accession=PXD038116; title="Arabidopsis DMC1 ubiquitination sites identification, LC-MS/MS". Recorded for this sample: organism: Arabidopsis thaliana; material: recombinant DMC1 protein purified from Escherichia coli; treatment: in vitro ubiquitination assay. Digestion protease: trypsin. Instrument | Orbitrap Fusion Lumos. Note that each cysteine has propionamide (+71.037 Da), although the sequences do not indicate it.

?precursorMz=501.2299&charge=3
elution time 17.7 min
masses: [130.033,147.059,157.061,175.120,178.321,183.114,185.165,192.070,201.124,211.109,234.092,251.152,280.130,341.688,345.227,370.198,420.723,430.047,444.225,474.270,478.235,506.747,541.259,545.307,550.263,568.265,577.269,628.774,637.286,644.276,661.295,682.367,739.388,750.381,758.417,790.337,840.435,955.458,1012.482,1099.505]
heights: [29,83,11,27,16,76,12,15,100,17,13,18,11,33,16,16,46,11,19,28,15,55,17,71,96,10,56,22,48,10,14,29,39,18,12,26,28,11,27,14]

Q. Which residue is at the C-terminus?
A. The residue is arginine (R).

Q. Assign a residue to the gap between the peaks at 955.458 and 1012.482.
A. With a residue mass of 57.021, glycine (G) matches the gap of 57.024.

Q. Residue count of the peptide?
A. Residues: 14.

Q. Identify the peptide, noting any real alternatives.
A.
  EVCSGDTGHAEAVR 99%

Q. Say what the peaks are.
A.
ion	m/z
y1	175.120
a2	201.124
b2-H2O	211.109
y6++	341.688
y3	345.227
y7++	370.198
y8++	420.723
y4	474.270
y9++	478.235
y10++	506.747
y11-H2O++	541.259
y5	545.307
y11++	550.263
y12-NH3++	628.774
y12++	637.286
y6	682.367
y7	739.388
y8	840.435
y9	955.458
y10	1012.482

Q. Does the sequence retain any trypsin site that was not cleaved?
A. No, none.

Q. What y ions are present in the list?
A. y1, y3, y4, y5, y6, y7, y8, y9, y10, y11 and y12.

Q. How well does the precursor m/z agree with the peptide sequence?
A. By calculation the m/z is 501.2282, which means an error of +3.4 ppm.

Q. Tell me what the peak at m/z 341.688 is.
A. m/z 341.688 is assigned as y6++, that is, the last 6 residues (HAEAVR), charge 2+.